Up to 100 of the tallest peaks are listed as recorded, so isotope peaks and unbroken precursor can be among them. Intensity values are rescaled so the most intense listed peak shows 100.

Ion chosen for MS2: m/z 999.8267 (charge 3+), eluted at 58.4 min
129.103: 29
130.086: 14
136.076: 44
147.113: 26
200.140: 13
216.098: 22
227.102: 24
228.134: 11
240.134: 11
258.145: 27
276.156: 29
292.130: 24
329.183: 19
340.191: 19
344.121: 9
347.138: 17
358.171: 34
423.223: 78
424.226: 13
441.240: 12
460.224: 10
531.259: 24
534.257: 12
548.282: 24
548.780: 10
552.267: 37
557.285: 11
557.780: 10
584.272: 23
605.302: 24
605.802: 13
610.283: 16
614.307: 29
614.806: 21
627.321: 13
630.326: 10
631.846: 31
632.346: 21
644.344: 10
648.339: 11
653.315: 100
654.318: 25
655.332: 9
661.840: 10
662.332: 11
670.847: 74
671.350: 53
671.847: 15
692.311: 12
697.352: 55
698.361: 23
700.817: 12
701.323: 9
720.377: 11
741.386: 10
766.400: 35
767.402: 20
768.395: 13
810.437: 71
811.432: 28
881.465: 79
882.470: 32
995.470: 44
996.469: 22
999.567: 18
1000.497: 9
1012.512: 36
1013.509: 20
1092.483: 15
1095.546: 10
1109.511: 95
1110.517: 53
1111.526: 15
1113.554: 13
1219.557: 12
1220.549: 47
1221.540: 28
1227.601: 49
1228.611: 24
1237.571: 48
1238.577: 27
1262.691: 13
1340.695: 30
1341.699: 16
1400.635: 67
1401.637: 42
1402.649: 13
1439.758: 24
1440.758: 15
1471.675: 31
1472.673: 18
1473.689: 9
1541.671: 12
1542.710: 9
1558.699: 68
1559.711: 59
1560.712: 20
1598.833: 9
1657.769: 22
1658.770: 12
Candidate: KNDPEILAMTNLVSAYQNNDITEFEK (very strong)
Modifications: none
Theoretical neutral mass: 2996.4437 Da
Share of listed intensity explained: 88%
Cleavages seen: 21 of 25
Protein: COP9 signalosome complex subunit 2 (COPS2, P61201)
Location: 303-328
Order not fixed by the main ion series: K1-D3, P4-E5, N19-D20
Assigned peaks:
* 147.113 = y1
* 276.156 = y2
* 423.223 = y3
* 552.267 = y4
* 653.315 = y5
* 766.400 = y6
* 995.470 = y8
* 1109.511 = y9
* 1237.571 = y10
* 1400.635 = y11
* 700.817 = y11^2
* 1471.675 = y12
* 1558.699 = y13
* 1657.769 = y14
* 358.171 = b3
* 584.272 = b5
* 697.352 = b6
* 810.437 = b7
* 881.465 = b8
* 441.240 = b8^2
* 1012.512 = b9
* 1113.554 = b10
* 557.285 = b10^2
* 1227.601 = b11
* 614.307 = b11^2
* 1340.695 = b12
* 670.847 = b12^2
* 1439.758 = b13
* 720.377 = b13^2
* 129.103 = y1-H2O
* 130.086 = y1-NH3
* 258.145 = y2-H2O
* 534.257 = y4-H2O
* 1092.483 = y9-NH3
* 1219.557 = y10-H2O
* 1220.549 = y10-NH3
* 610.283 = y10-H2O^2
* 692.311 = y11-NH3^2
* 1541.671 = y13-NH3
* 1095.546 = b10-H2O
* 548.282 = b10-H2O^2
* 605.302 = b11-H2O^2
* 661.840 = b12-H2O^2
* 662.332 = b12-NH3^2
* 200.140 = internal NL-CO
* 216.098 = internal TN
* 227.102 = internal PE
* 228.134 = internal NL
* 292.130 = internal YQ
* 329.183 = internal TNL
* 344.121 = internal NND
* 347.138 = internal MTN
* 460.224 = internal MTNL
* 136.076 = imm(Y)
* 424.226 = y3 13C
* 548.780 = b10-H2O^2 13C
* 605.802 = b11-H2O^2 13C
* 614.806 = b11^2 13C
* 654.318 = y5 13C
* 671.350 = b12^2 13C
* 671.847 = b12^2 13C2
* 698.361 = b6 13C
* 701.323 = y11^2 13C
* 767.402 = y6 13C
* 882.470 = b8 13C
* 996.469 = y8 13C
* 1013.509 = b9 13C
* 1110.517 = y9 13C
* 1111.526 = y9 13C2
* 1228.611 = b11 13C
* 1238.577 = y10 13C
* 1341.699 = b12 13C
* 1401.637 = y11 13C
* 1402.649 = y11 13C2
* 1440.758 = b13 13C
* 1472.673 = y12 13C
* 1473.689 = y12 13C2
* 1559.711 = y13 13C
* 1560.712 = y13 13C2
* 1658.770 = y14 13C

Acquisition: Derived from Homo sapiens. Precursors were fragmented using HCD.